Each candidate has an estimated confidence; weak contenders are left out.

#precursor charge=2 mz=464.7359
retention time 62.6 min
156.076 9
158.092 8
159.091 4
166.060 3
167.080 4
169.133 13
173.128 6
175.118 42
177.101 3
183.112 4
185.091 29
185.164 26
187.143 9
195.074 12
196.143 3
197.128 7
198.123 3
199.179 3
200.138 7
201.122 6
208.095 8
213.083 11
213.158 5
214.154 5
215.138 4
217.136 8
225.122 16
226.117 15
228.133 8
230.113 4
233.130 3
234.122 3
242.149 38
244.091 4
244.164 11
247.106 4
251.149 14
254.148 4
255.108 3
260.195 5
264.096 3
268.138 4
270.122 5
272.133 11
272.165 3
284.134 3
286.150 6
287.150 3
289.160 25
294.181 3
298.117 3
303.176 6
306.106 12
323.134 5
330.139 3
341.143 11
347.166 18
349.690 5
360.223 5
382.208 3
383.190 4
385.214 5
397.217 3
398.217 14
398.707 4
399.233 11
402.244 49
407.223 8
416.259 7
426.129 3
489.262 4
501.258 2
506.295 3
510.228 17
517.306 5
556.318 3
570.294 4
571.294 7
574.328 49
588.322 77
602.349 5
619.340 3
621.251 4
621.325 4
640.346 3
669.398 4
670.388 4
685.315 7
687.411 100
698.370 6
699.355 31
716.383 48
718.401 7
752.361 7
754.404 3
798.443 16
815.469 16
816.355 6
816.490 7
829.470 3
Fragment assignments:
175.118  y1
289.160  y2
402.244  y3
588.322  y4
716.383  y5
407.223  y6++
213.083  b2
341.143  b3
158.092  y1-NH3
272.133  y2-NH3
385.214  y3-NH3
571.294  y4-NH3
286.150  y4-NH3++
699.355  y5-NH3
398.707  y6-NH3++
195.074  b2-H2O
323.134  b3-H2O
185.091  a2
159.091  imm(W)
Assignment: DPQWLNR (confidence 99%)
Elemental formula: C41H61N13O12 | Calculated monoisotopic mass: 927.4563 Da | Error: +1.1 ppm | Explained intensity: 37% | Backbone bonds with an ion: 6 of 6 | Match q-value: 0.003 | Neutral mass: 927.457 Da

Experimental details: The peptides come from proteins digested with trypsin. MS instrument: Q Exactive | fragmentation: HCD.